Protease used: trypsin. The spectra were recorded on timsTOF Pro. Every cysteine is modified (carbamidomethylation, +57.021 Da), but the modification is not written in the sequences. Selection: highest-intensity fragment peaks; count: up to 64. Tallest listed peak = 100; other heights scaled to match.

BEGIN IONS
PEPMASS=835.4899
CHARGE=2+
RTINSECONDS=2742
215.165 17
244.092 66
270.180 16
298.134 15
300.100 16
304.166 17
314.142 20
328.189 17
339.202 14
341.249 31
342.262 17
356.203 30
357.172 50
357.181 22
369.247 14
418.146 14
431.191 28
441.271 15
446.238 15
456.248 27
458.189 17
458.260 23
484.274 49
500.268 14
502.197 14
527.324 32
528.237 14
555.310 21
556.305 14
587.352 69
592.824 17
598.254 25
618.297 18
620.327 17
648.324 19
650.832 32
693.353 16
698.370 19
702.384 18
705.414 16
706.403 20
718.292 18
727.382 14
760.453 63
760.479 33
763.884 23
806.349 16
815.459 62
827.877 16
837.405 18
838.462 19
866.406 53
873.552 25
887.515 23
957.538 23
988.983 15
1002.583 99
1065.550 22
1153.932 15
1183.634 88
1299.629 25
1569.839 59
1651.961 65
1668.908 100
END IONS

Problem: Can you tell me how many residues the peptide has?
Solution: The peptide is 15 residues long.

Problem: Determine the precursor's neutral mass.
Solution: Applying (m/z − 1.00728) × 2 yields 1668.965 Da.

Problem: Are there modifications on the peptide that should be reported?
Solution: No reportable modification.

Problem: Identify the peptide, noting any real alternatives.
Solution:
1. QDIVVLELGTLQTLK, probability 85%
2. DQIVVLELGTLQTLK, probability 15%

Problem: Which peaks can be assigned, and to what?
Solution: y7 = 760.45 | y8 = 873.55 | y9 = 1002.58 | b2 = 244.09 | b3 = 357.18 | b4 = 456.25 | b5 = 555.31